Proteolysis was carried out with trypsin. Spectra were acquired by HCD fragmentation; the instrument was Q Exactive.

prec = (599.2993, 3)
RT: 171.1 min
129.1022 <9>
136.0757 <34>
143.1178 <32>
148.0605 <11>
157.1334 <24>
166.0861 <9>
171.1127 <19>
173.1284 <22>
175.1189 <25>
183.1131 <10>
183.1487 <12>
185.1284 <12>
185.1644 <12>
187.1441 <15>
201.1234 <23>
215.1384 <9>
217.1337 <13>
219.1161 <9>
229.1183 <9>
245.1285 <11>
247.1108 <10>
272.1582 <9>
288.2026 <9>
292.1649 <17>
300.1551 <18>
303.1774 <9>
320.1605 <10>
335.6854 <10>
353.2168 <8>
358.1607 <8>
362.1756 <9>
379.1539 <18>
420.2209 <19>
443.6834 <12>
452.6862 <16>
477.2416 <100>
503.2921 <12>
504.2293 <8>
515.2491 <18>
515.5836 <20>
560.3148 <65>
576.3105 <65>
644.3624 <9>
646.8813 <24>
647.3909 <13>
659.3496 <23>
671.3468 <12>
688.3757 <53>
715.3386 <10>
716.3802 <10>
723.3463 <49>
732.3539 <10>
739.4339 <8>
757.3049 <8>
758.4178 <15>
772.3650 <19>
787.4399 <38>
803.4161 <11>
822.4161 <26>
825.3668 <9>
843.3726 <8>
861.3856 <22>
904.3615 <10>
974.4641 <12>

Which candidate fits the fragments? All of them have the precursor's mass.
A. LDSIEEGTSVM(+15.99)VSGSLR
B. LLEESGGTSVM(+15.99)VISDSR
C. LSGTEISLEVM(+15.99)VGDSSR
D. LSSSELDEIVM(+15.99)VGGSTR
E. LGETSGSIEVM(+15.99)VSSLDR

D.

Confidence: confident, 99%
Peaks accounted for:
ion	m/z
a2	173.1284
y1	175.1189
b2-H2O	183.1131
b2	201.1234
int(ELD)	358.1607
y7 2+	362.1756
y4	420.2209
y5	477.2416
b5	504.2293
y6	576.3105
y7-CH4SO	659.3496
y7	723.3463
y8-CH4SO	758.4178
y8	822.4161
b8-H2O	843.3726
b8	861.3856
b9	974.4641